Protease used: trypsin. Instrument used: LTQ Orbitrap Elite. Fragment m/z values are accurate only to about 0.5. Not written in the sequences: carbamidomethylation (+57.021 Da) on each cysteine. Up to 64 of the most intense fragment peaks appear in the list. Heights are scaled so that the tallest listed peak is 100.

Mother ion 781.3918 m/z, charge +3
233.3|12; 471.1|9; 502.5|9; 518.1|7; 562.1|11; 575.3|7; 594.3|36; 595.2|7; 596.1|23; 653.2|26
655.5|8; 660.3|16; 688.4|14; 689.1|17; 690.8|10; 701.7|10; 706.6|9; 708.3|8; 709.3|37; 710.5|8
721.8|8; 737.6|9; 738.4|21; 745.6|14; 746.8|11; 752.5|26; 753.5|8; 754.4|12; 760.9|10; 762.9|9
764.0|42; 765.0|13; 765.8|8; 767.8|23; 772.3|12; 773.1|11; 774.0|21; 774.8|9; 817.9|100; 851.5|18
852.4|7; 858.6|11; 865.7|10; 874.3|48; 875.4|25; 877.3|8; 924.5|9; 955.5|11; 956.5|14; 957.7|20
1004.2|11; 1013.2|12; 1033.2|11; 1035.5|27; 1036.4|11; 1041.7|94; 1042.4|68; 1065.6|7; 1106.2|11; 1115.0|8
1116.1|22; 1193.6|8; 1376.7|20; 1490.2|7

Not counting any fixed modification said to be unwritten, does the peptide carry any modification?
The answer is no.

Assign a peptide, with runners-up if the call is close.
1. IFGDYLSGALRNPSAADSQFGR, confident

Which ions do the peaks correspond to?
y_10^2+ (518.1) | y_11^2+ (575.3) | y_5 (594.3) | y_5 isotope (595.2) | b_5 (596.1) | y_12^2+ (653.2) | y_6 or b_6 (709.3) | y_14^2+ (745.6) | b_14^2+ (746.8) | y_15^2+ (774.0) | y_8 (851.5) | y_8 isotope (852.4) | y_17^2+ (874.3) | b_9 (924.5) | y_18^2+ (955.5) | y_19^2+ (1013.2) | y_10 (1035.5) | y_10 isotope (1036.4) | y_20^2+ (1041.7) | y_21^2+ (1115.0) | b_11 (1193.6)

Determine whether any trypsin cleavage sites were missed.
Yes; the enzyme missed 1, after R11.